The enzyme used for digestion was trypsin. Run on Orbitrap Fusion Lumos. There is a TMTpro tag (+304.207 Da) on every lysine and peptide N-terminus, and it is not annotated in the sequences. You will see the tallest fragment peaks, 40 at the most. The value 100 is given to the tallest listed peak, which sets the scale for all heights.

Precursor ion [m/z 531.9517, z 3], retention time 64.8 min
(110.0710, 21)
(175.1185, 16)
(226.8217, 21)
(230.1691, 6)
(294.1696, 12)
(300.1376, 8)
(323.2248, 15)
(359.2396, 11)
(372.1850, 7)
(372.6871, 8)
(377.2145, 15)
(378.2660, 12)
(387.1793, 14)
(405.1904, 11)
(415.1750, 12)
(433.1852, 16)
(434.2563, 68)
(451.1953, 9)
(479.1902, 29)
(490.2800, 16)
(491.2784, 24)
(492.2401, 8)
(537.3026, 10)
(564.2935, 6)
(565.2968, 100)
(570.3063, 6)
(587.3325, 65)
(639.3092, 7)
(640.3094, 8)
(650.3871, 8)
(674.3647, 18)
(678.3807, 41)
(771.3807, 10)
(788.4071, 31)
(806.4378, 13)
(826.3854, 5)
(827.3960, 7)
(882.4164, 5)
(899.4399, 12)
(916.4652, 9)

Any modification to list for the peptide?
None to report.

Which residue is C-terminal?
The residue is arginine (R).

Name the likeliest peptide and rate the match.
EMLQNSPMALR, 99%

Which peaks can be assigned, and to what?
565.30: b2
434.26: b1
587.33: y5
678.38: b3
788.41: y7
674.36: y6
175.12: y1
490.28: y4
806.44: b4
899.44: y8-17
294.17: y5^2
359.24: y3
537.30: a2
771.38: y7-17
916.47: y8
650.39: a3
300.14: internal-PMA
570.31: y5-17